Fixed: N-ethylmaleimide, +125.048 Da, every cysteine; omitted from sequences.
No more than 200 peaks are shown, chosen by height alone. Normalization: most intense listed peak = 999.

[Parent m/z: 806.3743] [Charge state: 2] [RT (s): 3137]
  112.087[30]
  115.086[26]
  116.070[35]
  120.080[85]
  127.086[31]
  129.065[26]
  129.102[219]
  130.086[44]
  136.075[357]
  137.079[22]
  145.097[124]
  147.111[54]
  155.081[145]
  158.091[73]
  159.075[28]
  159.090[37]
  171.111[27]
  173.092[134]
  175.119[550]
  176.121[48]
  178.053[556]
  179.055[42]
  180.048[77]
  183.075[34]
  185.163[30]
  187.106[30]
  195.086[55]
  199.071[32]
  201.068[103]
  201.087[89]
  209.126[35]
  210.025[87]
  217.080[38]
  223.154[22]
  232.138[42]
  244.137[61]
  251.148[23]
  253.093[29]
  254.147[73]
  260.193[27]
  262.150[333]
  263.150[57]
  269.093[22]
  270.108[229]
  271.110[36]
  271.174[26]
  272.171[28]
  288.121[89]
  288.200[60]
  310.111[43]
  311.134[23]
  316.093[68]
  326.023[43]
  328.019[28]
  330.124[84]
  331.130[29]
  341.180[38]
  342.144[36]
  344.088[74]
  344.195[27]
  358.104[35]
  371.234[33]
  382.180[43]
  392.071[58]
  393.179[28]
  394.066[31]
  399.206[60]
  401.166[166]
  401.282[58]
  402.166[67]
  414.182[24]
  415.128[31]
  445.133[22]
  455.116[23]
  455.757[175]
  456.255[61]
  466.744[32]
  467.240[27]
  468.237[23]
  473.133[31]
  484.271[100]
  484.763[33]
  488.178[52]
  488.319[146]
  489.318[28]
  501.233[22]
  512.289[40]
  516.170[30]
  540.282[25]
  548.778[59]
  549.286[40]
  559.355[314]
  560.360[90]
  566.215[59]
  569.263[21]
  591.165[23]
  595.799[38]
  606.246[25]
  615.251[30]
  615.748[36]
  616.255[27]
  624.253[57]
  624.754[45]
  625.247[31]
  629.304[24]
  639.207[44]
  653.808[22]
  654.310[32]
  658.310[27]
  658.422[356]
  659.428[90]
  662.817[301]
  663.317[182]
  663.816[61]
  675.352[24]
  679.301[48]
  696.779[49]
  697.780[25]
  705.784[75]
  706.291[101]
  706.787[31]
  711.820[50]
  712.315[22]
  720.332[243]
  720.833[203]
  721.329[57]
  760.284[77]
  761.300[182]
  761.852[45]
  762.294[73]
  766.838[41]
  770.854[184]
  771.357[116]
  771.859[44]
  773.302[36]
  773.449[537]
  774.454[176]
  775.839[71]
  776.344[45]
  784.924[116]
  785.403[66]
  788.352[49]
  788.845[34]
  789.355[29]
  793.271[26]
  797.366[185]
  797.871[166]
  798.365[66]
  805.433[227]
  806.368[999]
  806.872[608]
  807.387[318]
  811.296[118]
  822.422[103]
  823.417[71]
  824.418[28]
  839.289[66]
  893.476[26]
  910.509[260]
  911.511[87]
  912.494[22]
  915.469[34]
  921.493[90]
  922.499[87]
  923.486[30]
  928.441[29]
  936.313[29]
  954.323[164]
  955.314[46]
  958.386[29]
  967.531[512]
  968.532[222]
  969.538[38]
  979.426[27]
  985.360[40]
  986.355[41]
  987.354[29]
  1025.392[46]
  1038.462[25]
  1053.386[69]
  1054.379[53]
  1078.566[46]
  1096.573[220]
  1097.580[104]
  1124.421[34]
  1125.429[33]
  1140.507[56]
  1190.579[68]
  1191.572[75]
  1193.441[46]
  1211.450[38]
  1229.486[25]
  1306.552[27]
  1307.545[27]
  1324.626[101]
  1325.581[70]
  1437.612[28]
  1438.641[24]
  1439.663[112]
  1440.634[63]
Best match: ATDCEGHDVASLLR (0.99)
Molecular formula: C66H106N20O25S; Intensity explained: 58%; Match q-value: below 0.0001; Protein match: Hexokinase-1 (Hk1, P05708); Position in protein: 625-638; Species: Rattus norvegicus; Neutral mass: 1610.734 Da
Annotation: 112.087 R-NH3 immonium, 145.097 a2, 155.081 b2-H2O, 158.091 y1-NH3, 159.075 internal AS, 171.111 internal VA, 173.092 b2, 175.119 y1, 176.121 y1 iso1, 195.086 internal GH, 199.071 internal TD-H2O, 217.080 internal TD, 253.093 internal HD, 270.108 b3-H2O, 271.110 b3-H2O iso1, 271.174 y2-NH3, 288.121 b3, 288.200 y2, 316.093 internal DC-CO, 344.088 internal DC, 358.104 internal CE, 401.282 y3, 415.128 internal CEG, 455.757 y8++, 456.255 y8++ iso1, 473.133 internal DCE, 484.271 y9++, 488.178 a4, 488.319 y4, 489.318 y4 iso1, 516.170 b4, 540.282 y10-NH3++, 559.355 y5, 560.360 y5 iso1, 653.808 y11-H2O++, 654.310 y11-NH3++, 658.422 y6, 659.428 y6 iso1, 662.817 y11++, 663.317 y11++ iso1, 663.816 y11++ iso2, 711.820 y12-NH3++, 720.332 y12++, 720.833 y12++ iso1, 721.329 y12++ iso2, 761.852 y13-H2O++, 770.854 y13++, 771.357 y13++ iso1, 771.859 y13++ iso2, 773.449 y7, 774.454 y7 iso1, 797.366 parent-H2O++, 797.871 parent-H2O++ iso1, 798.365 parent-H2O++ iso2, 806.368 parent++, 806.872 parent++ iso1, 811.296 a7, 839.289 b7, 893.476 y8-NH3, 910.509 y8, 911.511 y8 iso1, 936.313 b8-H2O, 954.323 b8, 967.531 y9, 968.532 y9 iso1, 969.538 y9 iso2, 1025.392 a9, 1053.386 b9, 1078.566 y10-H2O, 1096.573 y10, 1097.580 y10 iso1, 1124.421 b10, 1125.429 b10 iso1, 1193.441 b11-H2O, 1211.450 b11, 1324.626 y11, 1439.663 y12

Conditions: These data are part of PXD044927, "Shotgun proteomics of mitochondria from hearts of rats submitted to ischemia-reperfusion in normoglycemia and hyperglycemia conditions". Taxonomy: Rattus norvegicus. Recorded for this sample: material: cardiac mitochondria; treatment: ex vivo ischemia-reperfusion; medium: hyperglycemic Krebs-Henseleit buffer. Digestion of the proteins employed trypsin. Which instrument? Q Exactive HF.